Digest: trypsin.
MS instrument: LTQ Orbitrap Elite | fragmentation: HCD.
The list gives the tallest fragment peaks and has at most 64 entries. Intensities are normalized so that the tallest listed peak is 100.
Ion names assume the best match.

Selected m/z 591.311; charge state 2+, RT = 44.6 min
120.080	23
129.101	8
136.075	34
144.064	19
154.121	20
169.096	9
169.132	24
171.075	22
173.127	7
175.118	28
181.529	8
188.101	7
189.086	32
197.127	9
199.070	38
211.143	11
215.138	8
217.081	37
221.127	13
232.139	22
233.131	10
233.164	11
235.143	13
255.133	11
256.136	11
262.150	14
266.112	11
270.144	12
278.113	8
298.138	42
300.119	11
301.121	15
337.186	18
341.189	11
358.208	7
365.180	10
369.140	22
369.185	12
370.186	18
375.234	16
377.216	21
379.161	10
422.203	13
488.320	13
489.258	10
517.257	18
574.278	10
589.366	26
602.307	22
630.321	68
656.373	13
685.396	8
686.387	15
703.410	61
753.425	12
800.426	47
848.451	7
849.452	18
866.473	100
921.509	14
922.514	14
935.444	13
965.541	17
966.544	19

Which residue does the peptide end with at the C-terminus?
That is arginine (R).

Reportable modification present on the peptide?
The answer is no.

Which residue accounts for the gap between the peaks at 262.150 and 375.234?
Peak-to-peak difference 113.084; matches leucine or isoleucine (L/I), residue mass 113.084.

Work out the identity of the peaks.
y1 +R: 175.118
y2 +S: 262.150
y3 +L: 375.234
y4 +I: 488.320
y5 +T: 589.366
y6 +N: 703.410
y7 +Y: 866.473
y8 +V: 965.541
b2 +DT: 217.081
y3-NH3: 358.208
y6-H2O: 685.396
y6-NH3: 686.387
y7-H2O: 848.451
y7-NH3: 849.452
b2-H2O: 199.070
b3-H2O: 298.138
a2: 189.086
int(TI-H2O): 197.127
int(TI): 215.138
int(YN): 278.113
int(YNT): 379.161
immonium Y: 136.075
y8 isotope: 966.544

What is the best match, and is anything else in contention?
DTVYNTILSR
P(correct): 99%
Alternatives: none

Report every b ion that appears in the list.
b2.